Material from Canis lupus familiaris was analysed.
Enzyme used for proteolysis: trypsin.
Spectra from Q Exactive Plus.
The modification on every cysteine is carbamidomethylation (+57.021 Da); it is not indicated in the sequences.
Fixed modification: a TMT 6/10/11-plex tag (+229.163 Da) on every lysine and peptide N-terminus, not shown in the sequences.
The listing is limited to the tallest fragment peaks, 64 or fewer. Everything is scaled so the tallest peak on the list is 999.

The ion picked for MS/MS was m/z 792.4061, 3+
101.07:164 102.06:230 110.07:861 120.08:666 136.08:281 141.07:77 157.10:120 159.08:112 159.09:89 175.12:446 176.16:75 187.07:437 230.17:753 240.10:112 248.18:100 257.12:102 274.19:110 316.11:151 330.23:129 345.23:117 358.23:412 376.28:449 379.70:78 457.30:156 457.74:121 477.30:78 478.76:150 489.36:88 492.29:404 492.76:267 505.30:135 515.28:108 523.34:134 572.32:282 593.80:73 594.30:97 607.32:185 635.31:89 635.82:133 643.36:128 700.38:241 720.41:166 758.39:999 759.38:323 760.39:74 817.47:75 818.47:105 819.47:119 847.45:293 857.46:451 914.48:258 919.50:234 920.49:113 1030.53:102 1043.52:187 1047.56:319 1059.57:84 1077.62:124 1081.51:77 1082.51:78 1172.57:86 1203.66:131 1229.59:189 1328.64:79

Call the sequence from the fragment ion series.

Precursor neutral mass is 2374.196 Da (m/z 792.4061, charge state 3+).

Reading the y ions from the C-terminus, with water plus a proton (19.018) as the start:
y1 175.12: +156.10 = R
y2 274.19: +99.07 = V
y3 345.23: +71.04 = A
y4 492.29: +147.06 = F
y5 607.32: +115.03 = D
y6 720.41: +113.09 = L/I
y8 919.50: +199.09 = a gap, perhaps A + Q
y9 1047.56: +128.06 = Q
y(n) 1203.66: +156.10 = a gap, perhaps R, or G + V
Interval from the last y ion to the full peptide (MH+): 1171.54 = a stretch of undetermined residues

Stepping through the b ions from the N-terminus, beginning from a proton (1.007):
b(n) 358.23: +357.22 = a gap, perhaps Q, or A + G, after taking off the terminal +229.16
b(n) 457.30: +99.07 = V
b(n) 572.32: +115.02 = D
b(n) 643.36: +71.04 = A
b(n) 758.39: +115.03 = D
b(n) 857.46: +99.07 = V
b(n) 914.48: +57.02 = G
b(n) 1043.52: +129.04 = E
b(n) 1172.57: +129.05 = E
b(n) 1229.59: +57.02 = G
b(n) 1328.64: +99.05 = V

From these steps alone: [357.22 Da]VDADVGEEGVQ[199.09 Da]LDFAVR. L = Leu or Ile.

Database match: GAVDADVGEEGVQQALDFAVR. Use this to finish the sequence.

[+229.1629]-GA weighs 357.222, for the gap of 357.22.
QA weighs 199.096, for the gap of 199.09.
Peptide mass: 2374.197 Da (calculated).

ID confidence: 0.99
Labelled peaks:
- 101.07: Imm-Q
- 102.06: Imm-E
- 120.08: Imm-F
- 157.10: int VG
- 159.08: int DA-CO
- 175.12: y1
- 187.07: int DA
- 230.17: tag ion
- 257.12: int QQ
- 274.19: y2
- 316.11: int GEE
- 330.23: a2
- 345.23: y3
- 358.23: b2
- 457.30: b3
- 492.29: y4
- 515.28: y9-H2O 2+
- 572.32: b4
- 607.32: y5
- 643.36: b5
- 720.41: y6
- 758.39: b6
- 857.46: b7
- 914.48: b8
- 919.50: y8
- 1030.53: y9-NH3
- 1043.52: b9
- 1047.56: y9
- 1172.57: b10
- 1203.66: y11
- 1229.59: b11
- 1328.64: b12